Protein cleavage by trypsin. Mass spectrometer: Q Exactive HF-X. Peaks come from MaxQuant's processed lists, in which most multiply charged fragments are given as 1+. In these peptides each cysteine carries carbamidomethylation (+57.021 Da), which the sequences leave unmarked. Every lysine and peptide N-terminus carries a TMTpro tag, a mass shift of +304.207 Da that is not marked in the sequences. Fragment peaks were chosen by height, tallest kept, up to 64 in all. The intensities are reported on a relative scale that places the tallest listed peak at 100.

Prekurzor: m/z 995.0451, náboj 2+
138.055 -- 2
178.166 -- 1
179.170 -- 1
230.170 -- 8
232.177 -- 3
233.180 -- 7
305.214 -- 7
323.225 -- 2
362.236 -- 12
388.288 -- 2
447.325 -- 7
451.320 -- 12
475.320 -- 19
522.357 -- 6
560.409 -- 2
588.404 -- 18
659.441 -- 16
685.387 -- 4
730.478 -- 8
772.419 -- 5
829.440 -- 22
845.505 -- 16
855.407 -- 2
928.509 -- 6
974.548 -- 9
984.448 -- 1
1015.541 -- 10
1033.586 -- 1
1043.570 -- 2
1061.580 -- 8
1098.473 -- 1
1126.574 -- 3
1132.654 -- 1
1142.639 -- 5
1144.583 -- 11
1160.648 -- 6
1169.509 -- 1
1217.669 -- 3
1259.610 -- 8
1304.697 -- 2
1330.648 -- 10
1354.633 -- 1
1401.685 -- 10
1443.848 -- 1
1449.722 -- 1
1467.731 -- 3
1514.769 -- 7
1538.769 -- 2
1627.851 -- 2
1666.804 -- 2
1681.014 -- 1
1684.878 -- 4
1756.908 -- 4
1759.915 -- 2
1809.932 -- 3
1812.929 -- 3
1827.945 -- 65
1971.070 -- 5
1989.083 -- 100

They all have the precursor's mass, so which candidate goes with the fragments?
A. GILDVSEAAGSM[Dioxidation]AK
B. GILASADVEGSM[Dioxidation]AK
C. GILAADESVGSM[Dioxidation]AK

C, GILAADESVGSM[Dioxidation]AK. The counts of b and y ions that match are 16 for A, 18 for B and 26 for C.

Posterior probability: 90%
Fragment annotation: 451.320 -> y_1, 522.357 -> y_2, 685.387 -> y_3, 772.419 -> y_4, 829.440 -> y_5, 928.509 -> y_6, 1015.541 -> y_7, 1144.583 -> y_8, 1259.610 -> y_9, 1330.648 -> y_10, 1401.685 -> y_11, 1514.769 -> y_12, 1627.851 -> y_13, 362.236 -> b_1, 475.320 -> b_2, 588.404 -> b_3, 659.441 -> b_4, 730.478 -> b_5, 845.505 -> b_6, 974.548 -> b_7, 1061.580 -> b_8, 1160.648 -> b_9, 1217.669 -> b_10, 1304.697 -> b_11, 1467.731 -> b_12, 1538.769 -> b_13, 1126.574 -> y_8-H2O, 1043.570 -> b_8-H2O, 1142.639 -> b_9-H2O, 1449.722 -> b_12-H2O, 447.325 -> a_2, 560.409 -> a_3, 1033.586 -> a_8, 1132.654 -> a_9, 1989.083 -> p, 305.214 -> cleaved tag